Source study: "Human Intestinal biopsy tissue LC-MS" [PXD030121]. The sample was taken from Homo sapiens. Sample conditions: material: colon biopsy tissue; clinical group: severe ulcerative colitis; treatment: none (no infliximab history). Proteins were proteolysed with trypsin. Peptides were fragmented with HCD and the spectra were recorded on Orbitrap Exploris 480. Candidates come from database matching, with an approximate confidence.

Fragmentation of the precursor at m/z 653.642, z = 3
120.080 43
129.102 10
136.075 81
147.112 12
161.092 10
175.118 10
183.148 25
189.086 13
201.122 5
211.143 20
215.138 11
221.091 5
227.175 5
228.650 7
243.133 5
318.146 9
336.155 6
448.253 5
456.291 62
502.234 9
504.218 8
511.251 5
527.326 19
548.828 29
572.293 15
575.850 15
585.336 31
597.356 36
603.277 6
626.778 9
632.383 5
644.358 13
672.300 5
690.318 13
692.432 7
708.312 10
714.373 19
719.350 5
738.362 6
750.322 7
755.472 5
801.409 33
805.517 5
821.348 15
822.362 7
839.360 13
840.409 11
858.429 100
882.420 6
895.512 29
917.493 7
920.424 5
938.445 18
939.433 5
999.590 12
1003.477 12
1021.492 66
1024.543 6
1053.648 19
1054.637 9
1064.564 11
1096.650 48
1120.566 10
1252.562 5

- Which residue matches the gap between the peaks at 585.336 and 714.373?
  Taking the difference yields 129.037, in agreement with glutamate (E), residue mass 129.043.

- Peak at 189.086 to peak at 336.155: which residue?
  Taking the difference yields 147.069, in agreement with phenylalanine (F), residue mass 147.068.

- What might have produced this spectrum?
  TSFVDASMVYGSEEPLAR
How sure: secure

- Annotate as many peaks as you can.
  120.080	imm(F)
136.075	imm(Y)
161.092	a2
175.118	y1
183.148	int. PL-CO
189.086	b2
211.143	int. PL
221.091	int. YG
228.650	y4++
318.146	b3-H2O
336.155	b3
456.291	y4
511.251	y9++
585.336	y5
603.277	b6-H2O
690.318	b7-H2O
708.312	b7
714.373	y6
801.409	y7
821.348	b8-H2O
839.360	b8
840.409	y8-H2O
858.429	y8
920.424	b9-H2O
1003.477	y9-H2O
1021.492	y9
1120.566	y10

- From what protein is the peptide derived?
  Myeloperoxidase (MPO, P05164), residues 334 to 351.

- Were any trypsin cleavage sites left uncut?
  No missed sites.

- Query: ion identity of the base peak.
  m/z 858.429 is assigned as y8, that is, the last 8 residues (GSEEPLAR), charge 1+.